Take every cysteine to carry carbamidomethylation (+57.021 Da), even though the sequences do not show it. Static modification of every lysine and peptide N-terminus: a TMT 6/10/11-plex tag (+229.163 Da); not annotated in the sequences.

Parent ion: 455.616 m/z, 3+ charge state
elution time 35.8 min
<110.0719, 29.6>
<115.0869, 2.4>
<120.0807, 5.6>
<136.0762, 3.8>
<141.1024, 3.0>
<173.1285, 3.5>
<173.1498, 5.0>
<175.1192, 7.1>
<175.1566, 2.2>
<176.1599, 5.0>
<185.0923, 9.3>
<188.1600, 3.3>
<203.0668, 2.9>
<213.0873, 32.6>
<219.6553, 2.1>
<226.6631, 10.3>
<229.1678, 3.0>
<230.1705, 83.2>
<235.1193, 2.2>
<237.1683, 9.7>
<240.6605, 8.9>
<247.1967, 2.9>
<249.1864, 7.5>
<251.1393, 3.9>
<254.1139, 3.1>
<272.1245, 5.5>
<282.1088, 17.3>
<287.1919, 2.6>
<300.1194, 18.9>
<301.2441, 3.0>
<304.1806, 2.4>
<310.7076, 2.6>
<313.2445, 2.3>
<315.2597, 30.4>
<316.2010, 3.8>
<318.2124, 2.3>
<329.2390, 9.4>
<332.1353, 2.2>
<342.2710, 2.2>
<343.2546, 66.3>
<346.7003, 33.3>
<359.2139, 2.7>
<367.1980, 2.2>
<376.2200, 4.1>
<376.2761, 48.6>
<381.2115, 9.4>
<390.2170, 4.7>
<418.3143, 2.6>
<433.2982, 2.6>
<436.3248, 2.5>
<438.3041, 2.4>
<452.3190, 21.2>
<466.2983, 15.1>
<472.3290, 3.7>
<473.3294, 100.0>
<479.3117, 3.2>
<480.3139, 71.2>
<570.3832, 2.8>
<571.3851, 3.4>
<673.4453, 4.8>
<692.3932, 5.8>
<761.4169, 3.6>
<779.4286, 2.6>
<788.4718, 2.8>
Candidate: IHPDSLPK (0.99)
Molecular formula: C57[13C]8H107N13[15N]2O16 | Calculated monoisotopic mass: 1363.8229 Da | Bonds covered: 7 of 7 | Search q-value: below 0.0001 | Measured neutral mass: 1363.826 Da
Matched peaks: y1 (376.28), y2 (473.33), y2^2 (237.17), y4 (673.45), y5 (788.47), b1 (343.25), b2 (480.31), b2^2 (240.66), b4 (692.39), b4^2 (346.70), b5 (779.43), b5^2 (390.22), b5-18 (761.42), b5-18^2 (381.21), a1 (315.26), a2 (452.32), internal PD-28 (185.09), internal DS (203.07), internal PD (213.09), internal HP (235.12), internal PDS-18 (282.11), internal PDS (300.12), immonium H (110.07), tag ion (230.17)

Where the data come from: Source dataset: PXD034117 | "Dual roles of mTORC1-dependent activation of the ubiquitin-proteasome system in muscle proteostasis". Species sampled: Mus musculus. The sample: material: skeletal muscle. Cleaved with trypsin. MS used: Q Exactive HF.